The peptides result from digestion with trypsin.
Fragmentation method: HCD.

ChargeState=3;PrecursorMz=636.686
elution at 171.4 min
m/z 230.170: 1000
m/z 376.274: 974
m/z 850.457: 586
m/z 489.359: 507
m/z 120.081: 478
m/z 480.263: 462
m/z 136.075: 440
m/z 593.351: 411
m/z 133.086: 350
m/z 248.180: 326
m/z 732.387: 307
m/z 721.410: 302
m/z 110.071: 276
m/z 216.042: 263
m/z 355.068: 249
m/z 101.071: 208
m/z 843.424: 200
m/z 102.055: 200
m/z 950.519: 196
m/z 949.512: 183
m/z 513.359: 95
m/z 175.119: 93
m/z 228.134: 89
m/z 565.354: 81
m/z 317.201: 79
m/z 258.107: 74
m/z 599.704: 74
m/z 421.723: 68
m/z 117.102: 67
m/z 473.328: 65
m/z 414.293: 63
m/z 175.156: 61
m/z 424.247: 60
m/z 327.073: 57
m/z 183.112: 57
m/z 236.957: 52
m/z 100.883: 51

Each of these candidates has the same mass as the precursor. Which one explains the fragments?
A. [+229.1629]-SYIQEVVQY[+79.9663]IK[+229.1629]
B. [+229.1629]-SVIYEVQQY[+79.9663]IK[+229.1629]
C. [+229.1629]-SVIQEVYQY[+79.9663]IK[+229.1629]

A, namely [+229.1629]-SYIQEVVQY[+79.9663]IK[+229.1629].

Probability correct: 99%
Marked peaks: 101.071 = Q immonium | 102.055 = E immonium | 136.075 = Y immonium | 216.042 = Y(ph) immonium | 228.134 = int VQ | 230.170 = intact tag | 258.107 = int QE | 317.201 = b_1 | 376.274 = y_1 | 480.263 = b_2 | 489.359 = y_2 | 565.354 = a_3 | 593.351 = b_3 | 721.410 = b_4 | 732.387 = y_3 | 843.424 = y_4-NH3 | 850.457 = b_5 | 949.512 = b_6 | 950.519 = b_6 13C